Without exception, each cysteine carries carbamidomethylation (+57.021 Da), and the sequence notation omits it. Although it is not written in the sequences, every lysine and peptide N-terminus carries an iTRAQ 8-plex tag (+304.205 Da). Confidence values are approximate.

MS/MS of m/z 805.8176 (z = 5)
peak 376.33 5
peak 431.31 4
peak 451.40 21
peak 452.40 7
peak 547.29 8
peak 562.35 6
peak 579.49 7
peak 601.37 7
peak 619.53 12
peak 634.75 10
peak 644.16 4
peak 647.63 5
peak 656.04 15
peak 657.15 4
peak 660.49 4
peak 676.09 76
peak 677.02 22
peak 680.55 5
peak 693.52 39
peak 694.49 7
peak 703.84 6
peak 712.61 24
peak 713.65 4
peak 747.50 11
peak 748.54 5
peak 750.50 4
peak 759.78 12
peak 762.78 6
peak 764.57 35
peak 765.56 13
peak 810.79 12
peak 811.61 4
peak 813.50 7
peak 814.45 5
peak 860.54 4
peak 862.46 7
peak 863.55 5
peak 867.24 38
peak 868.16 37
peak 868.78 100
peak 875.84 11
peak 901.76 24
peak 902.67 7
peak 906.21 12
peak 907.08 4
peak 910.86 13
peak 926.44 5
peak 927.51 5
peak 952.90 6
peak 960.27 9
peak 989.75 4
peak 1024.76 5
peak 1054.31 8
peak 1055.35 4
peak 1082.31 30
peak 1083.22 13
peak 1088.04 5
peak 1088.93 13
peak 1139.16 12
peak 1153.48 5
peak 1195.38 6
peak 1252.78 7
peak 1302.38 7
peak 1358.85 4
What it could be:
1. APGRGMM(+31.99)EALPDGLSVEDILNVLGM(+15.99)ENVANQK 0.45
2. APGRGM(+31.99)MEALPDGLSVEDILNVLGM(+15.99)ENVANQK 0.40
3. something unlisted 0.15
Neutral mass: 4024.052 Da
Ion assignments (top candidate): y1 +K 451.40; y2 +Q 579.49; y3 +N 693.52; y4 +A 764.57; y9^2 656.04; y10^2 +L 712.61; y13^2 +LNV 875.84; y15^2 +DI 989.75; y16^2 +E 1054.31; b1 +A 376.33; b9^2 619.53; b10^2 +L 676.09; b13^2 +PDG 810.79; b14^2 +L 867.24; b15^2 +S 910.86; b16^2 +V 960.27; b17^2 +E 1024.76; b18^2 +D 1082.31; y4-NH3 747.50; b15-H2O^2 901.76; y1+i 452.40; y3+i 694.49; y4-NH3+i 748.54; y4+i 765.56

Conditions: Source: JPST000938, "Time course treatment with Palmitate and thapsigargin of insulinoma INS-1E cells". This one is from Rattus rattus. Conditions of this sample: material: INS-1E insulinoma cells; strain: INS-1E. The protease used was trypsin. Peptides were fragmented with CID and the spectra were recorded on LTQ Orbitrap Velos. Fragment m/z values are accurate only to about 0.5.